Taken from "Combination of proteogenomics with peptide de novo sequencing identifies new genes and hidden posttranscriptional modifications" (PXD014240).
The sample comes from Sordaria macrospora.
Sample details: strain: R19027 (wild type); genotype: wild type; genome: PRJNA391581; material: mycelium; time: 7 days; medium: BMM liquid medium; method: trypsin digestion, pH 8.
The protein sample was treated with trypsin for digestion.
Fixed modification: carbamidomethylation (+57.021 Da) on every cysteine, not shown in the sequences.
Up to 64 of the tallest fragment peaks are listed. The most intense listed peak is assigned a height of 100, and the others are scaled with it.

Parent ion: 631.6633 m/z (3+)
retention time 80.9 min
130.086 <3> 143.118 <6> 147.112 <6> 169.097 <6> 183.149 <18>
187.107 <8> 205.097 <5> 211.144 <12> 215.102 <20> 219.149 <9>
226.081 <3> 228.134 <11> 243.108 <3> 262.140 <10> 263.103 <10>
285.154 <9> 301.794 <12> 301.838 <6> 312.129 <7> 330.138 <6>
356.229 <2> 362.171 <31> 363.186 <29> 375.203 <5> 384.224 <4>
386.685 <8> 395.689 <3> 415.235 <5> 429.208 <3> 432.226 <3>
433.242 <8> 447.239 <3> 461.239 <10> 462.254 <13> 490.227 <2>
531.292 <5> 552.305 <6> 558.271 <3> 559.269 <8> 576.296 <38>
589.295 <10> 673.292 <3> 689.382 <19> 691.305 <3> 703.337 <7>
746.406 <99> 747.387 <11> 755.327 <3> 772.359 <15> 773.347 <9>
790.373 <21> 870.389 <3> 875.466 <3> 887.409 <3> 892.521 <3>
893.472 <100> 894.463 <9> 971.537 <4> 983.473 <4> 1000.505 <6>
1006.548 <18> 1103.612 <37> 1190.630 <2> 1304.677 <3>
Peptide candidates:
1. VDFVQNSPLFGLNVTDK | 0.99
Molecular formula: C86H133N21O27
Mass error: +0.0 ppm
Intensity explained: 87%
Bonds covered: 15 of 16
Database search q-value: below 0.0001
Protein match: tRNA-binding domain-containing protein (SMACR_01042, A0A8S8ZTN3)
Protein positions: 91-107
Protein's organism: Sordaria macrospora
Precursor neutral mass: 1891.968 Da
Fragment annotation: 147.112 = y_1 +K, 262.140 = y_2 +D, 363.186 = y_3 +T, 462.254 = y_4 +V, 576.296 = y_5 +N, 689.382 = y_6 +L, 746.406 = y_7 +G, 893.472 = y_8 +F, 447.239 = y_8^2, 1006.548 = y_9 +L, 1103.612 = y_10 +P, 552.305 = y_10^2, 1190.630 = y_11 +S, 1304.677 = y_12 +N, 215.102 = b_2 +VD, 362.171 = b_3 +F, 461.239 = b_4 +V, 589.295 = b_5 +Q, 703.337 = b_6 +N, 790.373 = b_7 +S, 887.409 = b_8 +P, 1000.505 = b_9 +L, 130.086 = y_1-NH3, 559.269 = y_5-NH3, 875.466 = y_8-H2O, 772.359 = b_7-H2O, 773.347 = b_7-NH3, 870.389 = b_8-NH3, 983.473 = b_9-NH3, 187.107 = a_2, 433.242 = a_4, 183.149 = int PL-CO, 205.097 = int FG, 211.144 = int PL, 228.134 = int VQ, 243.108 = int QN, 263.103 = int DF, 285.154 = int GLN, 312.129 = int QNS-H2O, 330.138 = int QNS, 375.203 = int FVQ, 384.224 = int GLNV, 415.235 = int PLFG, 429.208 = int VQNS, 432.226 = int FGLN, 490.227 = int DFVQ